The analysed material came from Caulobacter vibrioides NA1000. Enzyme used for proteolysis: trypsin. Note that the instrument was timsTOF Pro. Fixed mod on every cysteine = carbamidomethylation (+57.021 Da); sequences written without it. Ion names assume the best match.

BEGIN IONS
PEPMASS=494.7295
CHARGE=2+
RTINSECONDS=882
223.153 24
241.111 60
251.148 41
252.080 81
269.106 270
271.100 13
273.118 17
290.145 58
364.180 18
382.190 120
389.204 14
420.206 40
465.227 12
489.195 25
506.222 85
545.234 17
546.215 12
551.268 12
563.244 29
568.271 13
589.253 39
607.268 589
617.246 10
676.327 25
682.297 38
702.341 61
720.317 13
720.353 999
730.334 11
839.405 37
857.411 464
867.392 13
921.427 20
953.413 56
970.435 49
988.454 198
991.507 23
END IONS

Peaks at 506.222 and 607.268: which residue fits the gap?
Here the gap is 101.046, a match for threonine (T) with its residue mass of 101.048.

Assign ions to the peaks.
720.353 [y6]; 607.268 [y5]; 857.411 [y7]; 269.106 [b2]; 988.454 [precursor]; 382.190 [b3]; 506.222 [y4]; 702.341 [y6-H2O]; 241.111 [a2]; 290.145 [y2]; 251.148 [internal-HL]; 420.206 [y7-H2O++]; 589.253 [y5-H2O]; 839.405 [y7-H2O]; 489.195 [y4-NH3]; 223.153 [internal-HL-CO]; 364.180 [b3-H2O]; 273.118 [y2-NH3]; 465.227 [b4-H2O]

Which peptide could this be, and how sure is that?
MHLTSEDR
Assignment confidence: confident, 99%

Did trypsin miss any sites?
None were missed.

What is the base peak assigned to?
The ion y6 accounts for m/z 720.353: the last 6 residues (LTSEDR), charge 1+.